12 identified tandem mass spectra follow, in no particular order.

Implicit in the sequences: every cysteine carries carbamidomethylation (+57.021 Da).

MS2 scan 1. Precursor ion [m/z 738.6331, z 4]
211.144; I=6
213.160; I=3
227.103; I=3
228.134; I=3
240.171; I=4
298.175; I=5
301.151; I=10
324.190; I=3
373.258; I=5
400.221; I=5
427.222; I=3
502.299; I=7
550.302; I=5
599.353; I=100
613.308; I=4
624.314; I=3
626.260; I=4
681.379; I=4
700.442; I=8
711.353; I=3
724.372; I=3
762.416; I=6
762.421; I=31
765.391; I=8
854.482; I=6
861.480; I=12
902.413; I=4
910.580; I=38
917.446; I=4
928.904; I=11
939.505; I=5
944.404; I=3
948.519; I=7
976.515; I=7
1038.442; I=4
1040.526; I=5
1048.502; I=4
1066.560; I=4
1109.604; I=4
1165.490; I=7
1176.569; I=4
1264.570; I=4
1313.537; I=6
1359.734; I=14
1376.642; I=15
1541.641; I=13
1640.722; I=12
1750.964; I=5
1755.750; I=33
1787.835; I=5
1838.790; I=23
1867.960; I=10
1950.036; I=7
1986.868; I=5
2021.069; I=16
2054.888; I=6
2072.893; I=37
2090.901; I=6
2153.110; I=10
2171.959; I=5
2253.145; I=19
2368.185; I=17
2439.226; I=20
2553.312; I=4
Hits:
1. TAQVLADTMAEAHAWAMDKPITPTLIR: 90%
Annotation:
700.442 → y6
910.580 → y8
1950.036 → y17
2021.069 → y18
2253.145 → y20
2368.185 → y21
2439.226 → y22
301.151 → b3
400.221 → b4
762.421 → y13-H2O^2

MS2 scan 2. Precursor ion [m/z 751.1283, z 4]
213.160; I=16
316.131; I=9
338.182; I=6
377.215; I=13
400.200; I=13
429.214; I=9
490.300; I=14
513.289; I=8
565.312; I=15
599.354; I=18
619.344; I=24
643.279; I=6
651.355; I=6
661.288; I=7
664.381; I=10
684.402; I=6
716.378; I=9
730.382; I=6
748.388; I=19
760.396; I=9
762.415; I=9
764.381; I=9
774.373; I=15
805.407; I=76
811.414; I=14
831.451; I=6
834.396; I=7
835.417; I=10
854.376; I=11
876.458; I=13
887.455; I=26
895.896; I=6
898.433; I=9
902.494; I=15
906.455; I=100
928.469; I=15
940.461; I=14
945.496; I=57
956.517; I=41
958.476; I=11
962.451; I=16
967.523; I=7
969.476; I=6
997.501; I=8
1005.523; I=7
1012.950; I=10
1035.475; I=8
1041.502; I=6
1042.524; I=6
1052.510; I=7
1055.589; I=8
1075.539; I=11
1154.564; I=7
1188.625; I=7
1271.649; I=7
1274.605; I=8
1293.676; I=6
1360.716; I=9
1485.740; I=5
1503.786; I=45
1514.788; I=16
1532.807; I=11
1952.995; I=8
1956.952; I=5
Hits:
1. KIYADKLEGENVATLEDATEM[Oxidation]VNLYR: 90%
Annotation:
338.182 → y2
565.312 → y4
664.381 → y5
811.414 → y6
940.461 → y7
1041.502 → y8
958.476 → y25^3
1360.716 → b12
716.378 → b13^2
1532.807 → b14
945.496 → b17^2
876.458 → y7-CH4SO
1514.788 → b14-H2O

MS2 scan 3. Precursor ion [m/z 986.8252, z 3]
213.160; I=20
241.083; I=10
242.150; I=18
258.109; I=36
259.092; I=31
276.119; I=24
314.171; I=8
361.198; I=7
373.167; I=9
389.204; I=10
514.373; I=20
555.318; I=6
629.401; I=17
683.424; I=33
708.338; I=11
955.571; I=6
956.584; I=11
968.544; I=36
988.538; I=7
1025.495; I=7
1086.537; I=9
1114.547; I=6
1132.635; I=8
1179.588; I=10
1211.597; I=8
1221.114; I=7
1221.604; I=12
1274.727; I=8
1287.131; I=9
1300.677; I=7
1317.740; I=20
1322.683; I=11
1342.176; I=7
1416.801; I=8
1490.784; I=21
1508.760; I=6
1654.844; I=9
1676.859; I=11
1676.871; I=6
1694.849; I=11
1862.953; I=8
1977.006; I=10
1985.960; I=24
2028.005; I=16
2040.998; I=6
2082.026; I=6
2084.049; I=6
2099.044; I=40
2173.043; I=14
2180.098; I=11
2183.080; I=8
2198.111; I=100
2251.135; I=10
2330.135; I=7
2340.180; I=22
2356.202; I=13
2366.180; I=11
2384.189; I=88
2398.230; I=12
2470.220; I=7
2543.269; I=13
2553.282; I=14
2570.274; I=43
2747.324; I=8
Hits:
1. IVMSNYPAPHTSSLRPFEAVWWLQE: 90%
Annotation:
276.119 → y2
389.204 → y3
2251.135 → y19
213.160 → b2
708.338 → b6
1211.597 → b11
1654.844 → b15
2028.005 → b18
2099.044 → b19
2198.111 → b20
2384.189 → b21
2570.274 → b22
1342.176 → b23^2
258.109 → y2-H2O
259.092 → y2-NH3
2082.026 → b19-NH3
2180.098 → b20-H2O
2366.180 → b21-H2O
2356.202 → a21
242.150 → int(LQ)
373.167 → int(WW)

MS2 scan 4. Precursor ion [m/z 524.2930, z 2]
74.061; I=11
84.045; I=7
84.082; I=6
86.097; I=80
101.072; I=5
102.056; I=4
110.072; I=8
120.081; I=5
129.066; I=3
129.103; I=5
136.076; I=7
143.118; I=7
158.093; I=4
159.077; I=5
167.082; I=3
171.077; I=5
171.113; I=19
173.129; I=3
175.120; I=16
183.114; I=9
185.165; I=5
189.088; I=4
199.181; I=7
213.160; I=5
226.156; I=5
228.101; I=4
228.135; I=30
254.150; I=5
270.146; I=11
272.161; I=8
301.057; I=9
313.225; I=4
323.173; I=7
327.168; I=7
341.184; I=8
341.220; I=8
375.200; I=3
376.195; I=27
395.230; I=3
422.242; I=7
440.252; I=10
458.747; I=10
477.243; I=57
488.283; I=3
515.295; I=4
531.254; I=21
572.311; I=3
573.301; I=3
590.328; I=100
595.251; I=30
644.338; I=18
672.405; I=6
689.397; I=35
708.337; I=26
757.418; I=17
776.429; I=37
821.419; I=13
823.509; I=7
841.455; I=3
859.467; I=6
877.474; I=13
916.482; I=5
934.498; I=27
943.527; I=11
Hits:
1. LGTSVLTGGSR: 99%
Annotation:
175.120 → y1
376.195 → y4
477.243 → y5
590.328 → y6
689.397 → y7
776.429 → y8
877.474 → y9
934.498 → y10
171.113 → b2
272.161 → b3
158.093 → y1-NH3
572.311 → y6-H2O
573.301 → y6-NH3
859.467 → y9-H2O
916.482 → y10-H2O
458.747 → y10-H2O^2
254.150 → b3-H2O
341.184 → b4-H2O
440.252 → b5-H2O
143.118 → a2
159.077 → int(GT)
171.077 → int(TS-H2O)
185.165 → int(VL-CO)
189.088 → int(TS)
213.160 → int(VL)
74.061 → immonium T
86.097 → immonium L/I

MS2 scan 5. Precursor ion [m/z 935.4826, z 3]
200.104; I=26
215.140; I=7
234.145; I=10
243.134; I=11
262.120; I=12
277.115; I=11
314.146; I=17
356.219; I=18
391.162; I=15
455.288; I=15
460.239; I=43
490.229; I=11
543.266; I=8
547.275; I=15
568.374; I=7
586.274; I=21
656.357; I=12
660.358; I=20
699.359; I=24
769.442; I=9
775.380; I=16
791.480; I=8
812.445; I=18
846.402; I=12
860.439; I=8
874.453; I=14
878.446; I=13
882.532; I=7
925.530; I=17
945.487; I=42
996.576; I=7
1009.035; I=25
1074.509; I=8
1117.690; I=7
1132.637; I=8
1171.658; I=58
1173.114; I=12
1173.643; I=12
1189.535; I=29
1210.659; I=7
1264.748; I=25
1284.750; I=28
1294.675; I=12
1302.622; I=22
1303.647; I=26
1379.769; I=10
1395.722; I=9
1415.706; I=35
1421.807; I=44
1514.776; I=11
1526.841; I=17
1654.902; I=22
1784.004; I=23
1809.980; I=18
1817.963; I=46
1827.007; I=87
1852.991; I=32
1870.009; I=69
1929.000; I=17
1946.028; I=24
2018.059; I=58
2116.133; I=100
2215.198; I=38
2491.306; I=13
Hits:
1. AQNFEVVAQYQFDFGLRPSIAYLK: 99%
Annotation:
1264.748 → y11
1379.769 → y12
1526.841 → y13
1654.902 → y14
1817.963 → y15
1946.028 → y16
1009.035 → y17^2
2116.133 → y18
2215.198 → y19
2491.306 → y21
200.104 → b2
314.146 → b3
1929.000 → y16-NH3
1294.675 → y22-NH3^2
391.162 → int(NFE)
490.229 → int(NFEV)

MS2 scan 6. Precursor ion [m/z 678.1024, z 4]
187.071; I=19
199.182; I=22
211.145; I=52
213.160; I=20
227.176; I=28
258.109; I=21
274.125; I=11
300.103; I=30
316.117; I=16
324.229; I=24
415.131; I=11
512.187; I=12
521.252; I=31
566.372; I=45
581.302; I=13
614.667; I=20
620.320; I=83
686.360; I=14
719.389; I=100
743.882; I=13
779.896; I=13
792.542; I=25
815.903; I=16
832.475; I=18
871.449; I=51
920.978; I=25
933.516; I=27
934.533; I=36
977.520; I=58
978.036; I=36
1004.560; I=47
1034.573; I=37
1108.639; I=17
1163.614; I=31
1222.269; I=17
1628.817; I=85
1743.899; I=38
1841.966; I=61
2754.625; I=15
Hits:
1. EGMDPLLLVLAADHAIEENDKFIR: 90%
Annotation:
1163.614 → y9
686.360 → y11^2
743.882 → y12^2
1628.817 → y14
871.449 → y15^2
581.302 → y15^3
920.978 → y16^2
977.520 → y17^2
187.071 → b2
300.103 → b3-H2O
415.131 → b4-H2O
512.187 → b5-H2O
258.109 → int(AAD)
324.229 → int(PLL)

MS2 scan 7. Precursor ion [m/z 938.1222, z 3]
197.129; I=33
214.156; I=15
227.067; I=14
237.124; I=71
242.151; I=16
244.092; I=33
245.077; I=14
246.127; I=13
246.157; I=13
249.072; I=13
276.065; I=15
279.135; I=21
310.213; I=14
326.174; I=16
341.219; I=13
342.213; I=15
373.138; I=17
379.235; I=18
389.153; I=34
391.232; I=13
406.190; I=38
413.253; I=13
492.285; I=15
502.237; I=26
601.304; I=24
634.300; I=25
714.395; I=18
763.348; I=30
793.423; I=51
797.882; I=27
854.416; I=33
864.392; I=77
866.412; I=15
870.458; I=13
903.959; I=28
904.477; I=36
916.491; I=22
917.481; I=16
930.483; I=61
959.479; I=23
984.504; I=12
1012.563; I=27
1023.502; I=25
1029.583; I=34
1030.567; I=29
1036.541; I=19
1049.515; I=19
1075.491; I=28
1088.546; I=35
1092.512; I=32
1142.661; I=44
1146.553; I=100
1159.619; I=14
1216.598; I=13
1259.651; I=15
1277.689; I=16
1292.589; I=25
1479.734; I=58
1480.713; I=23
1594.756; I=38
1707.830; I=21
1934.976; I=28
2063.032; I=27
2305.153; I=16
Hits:
1. TYQDELQQVIDGYISEHGFTELAR: 99%
Annotation:
246.157 → y2
793.423 → y7
930.483 → y8
1146.553 → y10
1259.651 → y11
1479.734 → y13
1594.756 → y14
797.882 → y14^2
1707.830 → y15
854.416 → y15^2
903.959 → y16^2
1934.976 → y17
2063.032 → y18
1088.546 → y19^2
2305.153 → y20
342.213 → y3-NH3
959.479 → y17-NH3^2
1023.502 → y18-NH3^2
237.124 → a2
214.156 → int(LQ-CO)
227.067 → int(DE-H2O)
242.151 → int(LQ)
244.092 → int(QD)
245.077 → int(DE)
341.219 → int(QVI)
373.138 → int(QDE)

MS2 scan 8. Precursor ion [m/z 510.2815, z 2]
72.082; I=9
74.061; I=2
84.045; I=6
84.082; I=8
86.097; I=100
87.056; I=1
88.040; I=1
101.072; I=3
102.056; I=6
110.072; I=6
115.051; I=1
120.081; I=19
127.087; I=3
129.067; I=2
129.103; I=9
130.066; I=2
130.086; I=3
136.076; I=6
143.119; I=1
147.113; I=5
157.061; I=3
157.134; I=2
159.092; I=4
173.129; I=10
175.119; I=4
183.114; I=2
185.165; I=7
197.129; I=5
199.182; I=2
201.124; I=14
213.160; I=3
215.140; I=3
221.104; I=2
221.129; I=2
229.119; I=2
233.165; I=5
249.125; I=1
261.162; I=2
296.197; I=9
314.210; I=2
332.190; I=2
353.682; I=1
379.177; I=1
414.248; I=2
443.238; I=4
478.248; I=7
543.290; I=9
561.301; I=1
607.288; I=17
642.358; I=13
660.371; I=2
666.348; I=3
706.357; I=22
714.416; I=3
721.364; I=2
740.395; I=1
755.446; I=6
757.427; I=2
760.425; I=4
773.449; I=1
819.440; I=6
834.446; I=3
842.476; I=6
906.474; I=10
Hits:
1. ISIVEVM[Oxidation]GR: 99%
Annotation:
175.119 → y1
379.177 → y3
478.248 → y4
607.288 → y5
706.357 → y6
353.682 → y6^2
819.440 → y7
906.474 → y8
201.124 → b2
314.210 → b3
414.248 → y4-CH4SO
543.290 → y5-CH4SO
642.358 → y6-CH4SO
755.446 → y7-CH4SO
842.476 → y8-CH4SO
183.114 → b2-H2O
296.197 → b3-H2O
173.129 → a2
185.165 → int(IV-CO)
213.160 → int(IV)
229.119 → int(VE)
72.082 → immonium V
84.045 → immonium E-H2O
86.097 → immonium L/I
102.056 → immonium E

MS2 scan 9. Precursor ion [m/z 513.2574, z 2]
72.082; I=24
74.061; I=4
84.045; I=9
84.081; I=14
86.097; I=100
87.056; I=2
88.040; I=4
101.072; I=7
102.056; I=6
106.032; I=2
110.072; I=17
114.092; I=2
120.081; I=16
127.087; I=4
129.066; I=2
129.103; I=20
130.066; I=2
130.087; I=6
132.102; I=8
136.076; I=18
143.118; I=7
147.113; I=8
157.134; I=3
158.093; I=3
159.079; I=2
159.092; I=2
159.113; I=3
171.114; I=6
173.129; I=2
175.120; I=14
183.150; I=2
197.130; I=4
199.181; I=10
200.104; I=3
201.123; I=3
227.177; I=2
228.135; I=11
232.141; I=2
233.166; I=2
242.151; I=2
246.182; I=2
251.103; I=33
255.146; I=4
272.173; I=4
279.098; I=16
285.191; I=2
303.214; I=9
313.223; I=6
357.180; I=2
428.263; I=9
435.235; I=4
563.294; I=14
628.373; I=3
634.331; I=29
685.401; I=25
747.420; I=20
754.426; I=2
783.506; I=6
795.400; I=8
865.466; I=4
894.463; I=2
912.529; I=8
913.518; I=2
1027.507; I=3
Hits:
1. DYLAQYPR: 99%
Annotation:
175.120 → y1
272.173 → y2
435.235 → y3
563.294 → y4
634.331 → y5
747.420 → y6
279.098 → b2
158.093 → y1-NH3
255.146 → y2-NH3
88.040 → a1
251.103 → a2
200.104 → int(AQ)
84.045 → immonium Q-NH3
86.097 → immonium L/I
101.072 → immonium Q
136.076 → immonium Y

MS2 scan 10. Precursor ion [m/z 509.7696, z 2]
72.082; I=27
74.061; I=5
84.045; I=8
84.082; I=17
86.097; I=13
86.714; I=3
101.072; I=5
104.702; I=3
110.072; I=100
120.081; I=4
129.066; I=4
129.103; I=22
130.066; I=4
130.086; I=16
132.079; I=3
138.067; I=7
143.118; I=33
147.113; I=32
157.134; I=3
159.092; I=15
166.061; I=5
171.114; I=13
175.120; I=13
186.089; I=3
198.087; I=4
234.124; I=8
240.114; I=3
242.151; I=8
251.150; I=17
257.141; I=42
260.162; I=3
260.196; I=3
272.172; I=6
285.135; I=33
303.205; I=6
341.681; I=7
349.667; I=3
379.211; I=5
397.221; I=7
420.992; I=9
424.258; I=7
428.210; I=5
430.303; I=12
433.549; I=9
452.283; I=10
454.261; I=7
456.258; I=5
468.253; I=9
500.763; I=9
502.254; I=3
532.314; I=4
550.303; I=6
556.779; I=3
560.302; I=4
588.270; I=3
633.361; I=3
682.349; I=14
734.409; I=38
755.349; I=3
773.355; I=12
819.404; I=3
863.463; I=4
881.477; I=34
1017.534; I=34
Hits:
1. HFTTTQGVK: 99%
Annotation:
147.113 → y1
303.205 → y3
532.314 → y5
633.361 → y6
734.409 → y7
881.477 → y8
285.135 → b2
588.270 → b5
773.355 → b7
129.103 → y1-H2O
130.086 → y1-NH3
863.463 → y8-H2O
349.667 → b6-H2O^2
755.349 → b7-H2O
428.210 → b8-NH3^2
257.141 → a2
500.763 → parent-H2O^2
186.089 → int(QG)
72.082 → immonium V
74.061 → immonium T
84.045 → immonium Q-NH3
84.082 → immonium K-NH3
101.072 → immonium Q
110.072 → immonium H
120.081 → immonium F

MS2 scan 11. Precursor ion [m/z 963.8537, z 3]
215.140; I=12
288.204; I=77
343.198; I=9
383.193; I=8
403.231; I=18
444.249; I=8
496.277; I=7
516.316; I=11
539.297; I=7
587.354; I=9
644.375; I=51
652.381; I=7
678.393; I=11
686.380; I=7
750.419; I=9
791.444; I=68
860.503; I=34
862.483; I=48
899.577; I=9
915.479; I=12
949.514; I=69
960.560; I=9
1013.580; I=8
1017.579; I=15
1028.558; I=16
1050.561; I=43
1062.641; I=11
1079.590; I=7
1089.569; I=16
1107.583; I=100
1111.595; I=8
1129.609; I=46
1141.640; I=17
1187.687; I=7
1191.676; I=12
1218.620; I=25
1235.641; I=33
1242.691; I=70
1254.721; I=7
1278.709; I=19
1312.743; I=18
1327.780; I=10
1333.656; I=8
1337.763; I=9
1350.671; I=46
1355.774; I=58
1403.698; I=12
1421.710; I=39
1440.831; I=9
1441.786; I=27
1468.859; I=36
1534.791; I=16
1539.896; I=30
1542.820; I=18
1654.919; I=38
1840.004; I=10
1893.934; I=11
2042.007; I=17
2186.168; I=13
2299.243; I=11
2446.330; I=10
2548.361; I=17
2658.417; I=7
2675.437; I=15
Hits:
1. TLQTFIRPGDIILADQGTSAFGAIDLR: 99%
Annotation:
288.204 → y2
403.231 → y3
516.316 → y4
587.354 → y5
644.375 → y6
791.444 → y7
862.483 → y8
949.514 → y9
1050.561 → y10
1107.583 → y11
1235.641 → y12
1350.671 → y13
1421.710 → y14
1534.791 → y15
2186.168 → y21
2299.243 → y22
2446.330 → y23
2675.437 → y25
215.140 → b2
343.198 → b3
444.249 → b4
860.503 → b7
1129.609 → b10
1242.691 → b11
1355.774 → b12
678.393 → b12^2
1468.859 → b13
1539.896 → b14
1654.919 → b15
1840.004 → b17
1089.569 → y11-H2O
1218.620 → y12-NH3
1403.698 → y14-H2O
2658.417 → y25-NH3
1111.595 → b10-H2O
1337.763 → b12-H2O
1327.780 → a12
383.193 → int(PGDI)
496.277 → int(PGDII)

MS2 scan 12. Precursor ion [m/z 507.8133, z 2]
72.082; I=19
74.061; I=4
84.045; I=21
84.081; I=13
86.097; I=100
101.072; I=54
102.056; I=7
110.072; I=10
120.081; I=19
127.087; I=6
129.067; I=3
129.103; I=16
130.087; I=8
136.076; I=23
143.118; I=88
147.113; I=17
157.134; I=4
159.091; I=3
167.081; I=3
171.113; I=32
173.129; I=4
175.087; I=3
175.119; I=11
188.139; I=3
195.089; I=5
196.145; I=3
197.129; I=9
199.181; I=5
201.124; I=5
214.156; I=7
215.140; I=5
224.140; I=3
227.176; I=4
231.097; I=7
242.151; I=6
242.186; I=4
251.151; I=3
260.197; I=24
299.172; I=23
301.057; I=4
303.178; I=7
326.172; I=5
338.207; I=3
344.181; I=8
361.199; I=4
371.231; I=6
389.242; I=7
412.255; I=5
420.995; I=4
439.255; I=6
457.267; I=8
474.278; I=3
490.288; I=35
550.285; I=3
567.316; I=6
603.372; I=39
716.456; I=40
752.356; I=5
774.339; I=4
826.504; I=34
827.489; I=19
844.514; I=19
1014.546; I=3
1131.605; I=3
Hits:
1. GLQLITELK: 99%
Annotation:
147.113 → y1
260.197 → y2
389.242 → y3
490.288 → y4
603.372 → y5
716.456 → y6
844.514 → y7
171.113 → b2
299.172 → b3
412.255 → b4
129.103 → y1-H2O
130.087 → y1-NH3
242.186 → y2-H2O
371.231 → y3-H2O
826.504 → y7-H2O
827.489 → y7-NH3
143.118 → a2
197.129 → int(IT-H2O)
199.181 → int(LI-CO)
214.156 → int(LQ-CO)
215.140 → int(IT)
227.176 → int(LI)
231.097 → int(TE)
242.151 → int(LQ)
326.172 → int(ITE-H2O)
344.181 → int(ITE)
457.267 → int(LITE)
74.061 → immonium T
84.045 → immonium E-H2O
84.081 → immonium K-NH3
86.097 → immonium L/I
101.072 → immonium Q
102.056 → immonium E

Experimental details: Sample organism: Enterobacter cloacae. Proteins were digested with trypsin. Run on Q Exactive Plus. Fragment peaks have been charge-reduced to 1+ wherever their charge could be determined.